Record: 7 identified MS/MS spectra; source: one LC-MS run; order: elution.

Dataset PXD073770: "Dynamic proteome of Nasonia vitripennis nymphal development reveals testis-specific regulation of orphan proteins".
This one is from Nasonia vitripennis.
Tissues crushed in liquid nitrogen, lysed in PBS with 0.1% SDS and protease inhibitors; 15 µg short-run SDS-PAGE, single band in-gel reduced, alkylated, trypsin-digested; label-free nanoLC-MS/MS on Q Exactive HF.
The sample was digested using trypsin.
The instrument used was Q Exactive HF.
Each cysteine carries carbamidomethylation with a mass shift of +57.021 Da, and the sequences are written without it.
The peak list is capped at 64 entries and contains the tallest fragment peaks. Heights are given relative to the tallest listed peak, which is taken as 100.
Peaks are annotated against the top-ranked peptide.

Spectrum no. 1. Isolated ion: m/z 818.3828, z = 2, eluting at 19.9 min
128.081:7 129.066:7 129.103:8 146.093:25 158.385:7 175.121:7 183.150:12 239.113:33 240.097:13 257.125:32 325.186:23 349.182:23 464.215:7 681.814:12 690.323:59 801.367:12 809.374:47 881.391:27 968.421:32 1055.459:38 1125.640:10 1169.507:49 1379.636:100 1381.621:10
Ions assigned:
175.121  y1
239.113  b2-H2O
240.097  b2-NH3
257.125  b2
325.186  internal PLN
349.182  y3
464.215  y4
681.814  y14-NH3++
690.323  y14++
809.374  prec-H2O++
881.391  y9
968.421  y10
1055.459  y11
1169.507  y12
1379.636  y14
Ranking:
* QQPLNSSGSSSVDSSR	99%
Modifications: none | Bonds covered: 8 of 15 | Order not shown by the fragments: P3-L4, G8-V12

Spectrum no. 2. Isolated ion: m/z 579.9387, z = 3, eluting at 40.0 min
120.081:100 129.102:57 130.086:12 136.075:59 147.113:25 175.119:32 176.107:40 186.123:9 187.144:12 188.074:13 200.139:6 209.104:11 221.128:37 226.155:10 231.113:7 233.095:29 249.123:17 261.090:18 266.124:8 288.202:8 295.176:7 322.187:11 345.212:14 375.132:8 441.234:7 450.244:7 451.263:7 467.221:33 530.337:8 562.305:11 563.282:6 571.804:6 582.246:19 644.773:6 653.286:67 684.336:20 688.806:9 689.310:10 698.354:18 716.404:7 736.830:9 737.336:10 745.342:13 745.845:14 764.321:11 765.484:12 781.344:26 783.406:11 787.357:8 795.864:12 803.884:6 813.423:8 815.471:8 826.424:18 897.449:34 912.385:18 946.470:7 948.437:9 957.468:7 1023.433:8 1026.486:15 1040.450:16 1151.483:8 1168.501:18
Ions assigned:
120.081  F immonium
136.075  Y immonium
175.119  y1
209.104  internal AH
221.128  a2
231.113  b2-H2O
249.123  b2
266.124  internal HQ
322.187  internal LAH
450.244  internal LAHQ
467.221  y3
582.246  y4
644.773  y10-NH3++
653.286  y5
688.806  y11++
689.310  y11++ isotope
698.354  b6
736.830  y12-NH3++
737.336  y12-NH3++ isotope
745.342  y12++
745.845  y12++ isotope
764.321  y6-NH3
781.344  y6
787.357  y13-NH3++
795.864  y13++
826.424  b7
912.385  y7
957.468  b8
1023.433  y8-NH3
1040.450  y8
1151.483  y9-NH3
1168.501  y9
Ranking:
* FTLAHQQMQADYER	99%
Modifications: none | Bonds covered: 11 of 13 | Order not shown by the fragments: A4-H5, Y12-E13

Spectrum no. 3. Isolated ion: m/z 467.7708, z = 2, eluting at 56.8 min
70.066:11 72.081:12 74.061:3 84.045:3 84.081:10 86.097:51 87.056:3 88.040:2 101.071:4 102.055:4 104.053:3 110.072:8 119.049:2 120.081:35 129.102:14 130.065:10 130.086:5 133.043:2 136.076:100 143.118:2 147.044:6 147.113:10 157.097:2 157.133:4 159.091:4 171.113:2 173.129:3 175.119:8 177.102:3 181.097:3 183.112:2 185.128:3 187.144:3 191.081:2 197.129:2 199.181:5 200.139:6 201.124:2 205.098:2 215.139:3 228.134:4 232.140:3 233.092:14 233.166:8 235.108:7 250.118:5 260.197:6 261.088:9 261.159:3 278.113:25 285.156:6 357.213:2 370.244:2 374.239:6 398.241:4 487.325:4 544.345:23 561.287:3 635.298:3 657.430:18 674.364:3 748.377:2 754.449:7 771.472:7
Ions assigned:
84.081  K-NH3 immonium
86.097  L/I immonium
87.056  N immonium
129.102  y1-H2O
130.086  y1-NH3
136.076  Y immonium
143.118  internal LG-CO
147.113  y1
171.113  internal LG
200.139  internal NL-CO
228.134  internal NL
250.118  a2
260.197  y2
261.088  b2-NH3
278.113  b2
285.156  internal NLG
357.213  y3-NH3
374.239  y3
398.241  internal NLGL
487.325  y4
544.345  y5
657.430  y6
754.449  y7-NH3
771.472  y7
Ranking:
* YNLGLNLK	99%
Modifications: none | Bonds covered: 7 of 7 | Taxon: Nasonia vitripennis | Order not shown by the fragments: none

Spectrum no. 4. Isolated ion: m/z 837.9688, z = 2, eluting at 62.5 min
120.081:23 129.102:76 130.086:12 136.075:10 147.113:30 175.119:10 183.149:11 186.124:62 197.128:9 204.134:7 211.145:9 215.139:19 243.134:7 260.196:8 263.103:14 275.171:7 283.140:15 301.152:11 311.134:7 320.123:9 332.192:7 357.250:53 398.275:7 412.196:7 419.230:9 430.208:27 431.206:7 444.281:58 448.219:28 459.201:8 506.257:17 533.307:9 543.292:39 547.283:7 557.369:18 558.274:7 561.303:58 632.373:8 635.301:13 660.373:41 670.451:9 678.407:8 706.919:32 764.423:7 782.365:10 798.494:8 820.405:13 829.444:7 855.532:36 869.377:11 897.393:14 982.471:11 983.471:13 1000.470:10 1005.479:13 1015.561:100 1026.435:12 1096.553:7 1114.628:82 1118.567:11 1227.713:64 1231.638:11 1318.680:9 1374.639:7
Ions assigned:
120.081  F immonium
129.102  y1-H2O
130.086  y1-NH3
147.113  y1
183.149  internal PI-CO
186.124  internal GK
211.145  internal PI
260.196  y2
263.103  b2
301.152  internal DGK
320.123  b3
357.250  y3
398.275  internal GKLV
430.208  b4-H2O
444.281  y4
448.219  b4
533.307  a5
543.292  b5-H2O
557.369  y5
561.303  b5
632.373  a6
660.373  b6
670.451  y6
678.407  y13++
706.919  y14++
820.405  b7
829.444  prec-NH3++
855.532  y9
1005.479  b10
1015.561  y10
1114.628  y11
1118.567  b11
1227.713  y12
1318.680  b13
Ranking:
* FDGKLVCGGAIISPIK	99%
Modifications: only the fixed ones | Bonds covered: 12 of 15 | Taxon: Nasonia vitripennis | Order not shown by the fragments: F1-D2, G8-A10
Probable second peptide in the scan: EIETYHNLLEGGQEDFESSGAGK (3+, m/z 837.38): y2 204.134, b2 243.134, y3 275.171, y4 332.192, y6 506.257, y7 635.301, y8 782.365, y9 897.393, b8 1000.470, y10 1026.435

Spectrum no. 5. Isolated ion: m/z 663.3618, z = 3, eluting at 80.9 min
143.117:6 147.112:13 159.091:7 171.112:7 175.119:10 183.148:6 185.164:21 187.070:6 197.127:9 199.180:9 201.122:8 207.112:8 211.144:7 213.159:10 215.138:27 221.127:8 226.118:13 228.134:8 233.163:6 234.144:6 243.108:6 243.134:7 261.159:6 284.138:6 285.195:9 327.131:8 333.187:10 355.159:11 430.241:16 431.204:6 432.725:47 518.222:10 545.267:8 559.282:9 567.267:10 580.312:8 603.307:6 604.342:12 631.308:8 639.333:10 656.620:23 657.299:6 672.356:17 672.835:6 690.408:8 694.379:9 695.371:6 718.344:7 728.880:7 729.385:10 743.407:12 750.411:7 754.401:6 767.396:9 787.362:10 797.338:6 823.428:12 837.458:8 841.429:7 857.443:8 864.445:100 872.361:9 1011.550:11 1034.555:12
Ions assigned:
147.112  y1
185.164  a2
213.159  b2
234.144  y2
355.159  internal PQE
432.725  y7++
518.222  internal PQEY
631.308  internal PQEYL
639.333  y5
718.344  internal PQEYLS
754.401  b7
767.396  y6
823.428  b8-H2O
864.445  y7
1011.550  b10
1034.555  y9
Ranking:
* VINLDQASLGIPQEYLSK	99%
Modifications: none | Bonds covered: 9 of 17 | Taxon: Nasonia vitripennis | Order not shown by the fragments: V1-I2, N3-A7, S8-L9, E14-L16

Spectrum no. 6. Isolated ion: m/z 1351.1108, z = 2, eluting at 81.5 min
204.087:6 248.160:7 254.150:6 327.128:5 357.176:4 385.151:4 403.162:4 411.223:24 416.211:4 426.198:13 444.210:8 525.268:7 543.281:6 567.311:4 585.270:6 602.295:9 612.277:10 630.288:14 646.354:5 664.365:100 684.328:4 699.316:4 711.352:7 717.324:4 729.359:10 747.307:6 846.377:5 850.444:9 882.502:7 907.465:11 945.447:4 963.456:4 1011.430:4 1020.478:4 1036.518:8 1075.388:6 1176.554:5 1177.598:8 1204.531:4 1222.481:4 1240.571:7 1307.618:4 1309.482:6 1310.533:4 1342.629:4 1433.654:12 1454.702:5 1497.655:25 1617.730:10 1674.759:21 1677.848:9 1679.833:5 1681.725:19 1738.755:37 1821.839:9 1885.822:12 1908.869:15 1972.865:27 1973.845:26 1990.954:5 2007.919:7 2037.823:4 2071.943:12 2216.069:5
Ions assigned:
248.160  y2
254.150  internal PGV
357.176  internal EAGV
385.151  b3-H2O
403.162  b3
411.223  y3
567.311  y5
602.295  a6
612.277  b6-H2O
630.288  b6
646.354  y6-H2O
664.365  y6
711.352  b7-H2O
729.359  b7
850.444  y7
907.465  y8
945.447  b9-H2O
963.456  b9
1020.478  b10
1036.518  y9
1240.571  y11
1433.654  y13-CH4SO
1497.655  y13
1617.730  y15-CH4SO
1674.759  y16-CH4SO
1681.725  y15
1738.755  y16
1885.822  y17
1908.869  y18-CH4SO
1972.865  y18
1973.845  b19-CH4SO
2007.919  y19-CH4SO
2037.823  b19
2071.943  y19
Ranking:
* WSEAGVVSFGPSPCGM(+15.99)EGWPGVYTK	99%
Modifications: oxidation on M16 | Bonds covered: 15 of 24 | Taxon: Nasonia vitripennis | Order not shown by the fragments: W1-E3, A4-V6, P11-S12, P13-C14, G15-M16, G21-V22, T24-K25

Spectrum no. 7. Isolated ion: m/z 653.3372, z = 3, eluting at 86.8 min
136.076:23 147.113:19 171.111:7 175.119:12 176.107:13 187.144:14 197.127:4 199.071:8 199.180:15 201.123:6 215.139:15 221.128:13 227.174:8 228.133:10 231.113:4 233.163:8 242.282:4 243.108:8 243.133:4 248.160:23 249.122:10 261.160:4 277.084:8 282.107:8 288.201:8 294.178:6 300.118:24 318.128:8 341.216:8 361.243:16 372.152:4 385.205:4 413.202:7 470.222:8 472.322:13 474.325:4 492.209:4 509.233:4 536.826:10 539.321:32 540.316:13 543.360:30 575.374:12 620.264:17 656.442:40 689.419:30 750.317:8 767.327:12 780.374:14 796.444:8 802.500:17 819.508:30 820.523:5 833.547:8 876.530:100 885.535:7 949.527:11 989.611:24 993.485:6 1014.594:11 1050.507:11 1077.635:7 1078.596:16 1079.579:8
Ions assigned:
147.113  y1
221.128  a2
231.113  b2-H2O
248.160  y2
249.122  b2
361.243  y3
372.152  internal ENQ
474.325  y4
492.209  b4
575.374  y5
620.264  b5
689.419  y6
750.317  b6-NH3
767.327  b6
802.500  y7
885.535  y8-CH4SO
949.527  y8
1078.596  y9
Ranking:
* FTENQFLEM(+15.99)LNTIITK	99%
Modifications: oxidation on M9 | Bonds covered: 13 of 15 | Taxon: Nasonia vitripennis | Order not shown by the fragments: F1-T2, E3-N4